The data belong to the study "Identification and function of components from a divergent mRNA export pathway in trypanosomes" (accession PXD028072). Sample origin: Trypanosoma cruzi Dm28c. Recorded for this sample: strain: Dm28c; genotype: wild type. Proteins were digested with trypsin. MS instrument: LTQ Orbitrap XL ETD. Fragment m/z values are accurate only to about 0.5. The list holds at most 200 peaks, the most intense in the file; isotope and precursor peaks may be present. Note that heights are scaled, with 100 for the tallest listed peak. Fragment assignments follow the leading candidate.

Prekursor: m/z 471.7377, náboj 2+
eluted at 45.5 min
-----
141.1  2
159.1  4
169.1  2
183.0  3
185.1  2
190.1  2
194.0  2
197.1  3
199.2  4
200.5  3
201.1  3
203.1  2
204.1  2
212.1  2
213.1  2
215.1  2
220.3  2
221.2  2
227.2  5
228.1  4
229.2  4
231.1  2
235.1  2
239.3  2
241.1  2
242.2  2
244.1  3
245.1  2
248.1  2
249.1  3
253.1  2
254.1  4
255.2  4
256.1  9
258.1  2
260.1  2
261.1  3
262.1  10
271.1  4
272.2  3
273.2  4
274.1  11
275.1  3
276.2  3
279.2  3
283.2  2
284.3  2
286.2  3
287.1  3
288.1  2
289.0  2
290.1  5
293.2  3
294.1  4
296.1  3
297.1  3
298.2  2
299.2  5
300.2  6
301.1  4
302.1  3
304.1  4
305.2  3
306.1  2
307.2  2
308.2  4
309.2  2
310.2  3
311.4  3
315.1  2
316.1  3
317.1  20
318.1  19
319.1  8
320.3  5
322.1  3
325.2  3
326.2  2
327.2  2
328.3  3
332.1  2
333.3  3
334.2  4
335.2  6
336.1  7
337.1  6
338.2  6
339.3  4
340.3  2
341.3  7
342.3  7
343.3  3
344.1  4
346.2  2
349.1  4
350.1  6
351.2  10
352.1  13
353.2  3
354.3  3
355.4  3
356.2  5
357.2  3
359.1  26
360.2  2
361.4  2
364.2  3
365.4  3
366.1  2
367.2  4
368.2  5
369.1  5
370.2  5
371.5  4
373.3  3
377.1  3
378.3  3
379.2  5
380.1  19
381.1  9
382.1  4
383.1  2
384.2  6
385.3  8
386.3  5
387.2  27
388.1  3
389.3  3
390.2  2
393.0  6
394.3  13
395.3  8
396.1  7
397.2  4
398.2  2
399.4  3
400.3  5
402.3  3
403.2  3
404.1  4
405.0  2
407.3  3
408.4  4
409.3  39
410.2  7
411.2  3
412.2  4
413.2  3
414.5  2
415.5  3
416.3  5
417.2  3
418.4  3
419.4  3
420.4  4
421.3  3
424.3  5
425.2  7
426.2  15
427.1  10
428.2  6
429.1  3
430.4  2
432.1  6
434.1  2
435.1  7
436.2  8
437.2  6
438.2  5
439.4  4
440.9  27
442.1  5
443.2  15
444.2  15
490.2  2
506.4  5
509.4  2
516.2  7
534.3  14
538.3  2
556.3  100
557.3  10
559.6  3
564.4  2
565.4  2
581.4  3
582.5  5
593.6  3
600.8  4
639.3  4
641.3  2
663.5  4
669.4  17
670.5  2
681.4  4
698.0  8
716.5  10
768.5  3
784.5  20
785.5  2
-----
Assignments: [(141.1, "b2-H2O"), (159.1, "b2"), (256.1, "b3-H2O"), (262.1, "y2"), (274.1, "b3"), (387.2, "b4"), (388.1, "b4+i"), (409.3, "y3"), (410.2, "y3+i"), (443.2, "y7^2"), (534.3, "b5"), (556.3, "y4"), (557.3, "y4+i"), (669.4, "y5"), (670.5, "y5+i"), (784.5, "y6"), (785.5, "y6+i")]
Putative peptide: GTDIFFSR - firm
Elemental formula: C43H63N11O13
Precursor mass error: +0.2 ppm
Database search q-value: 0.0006
Species: Trypanosoma cruzi
Residues the ladder does not order: S7-R8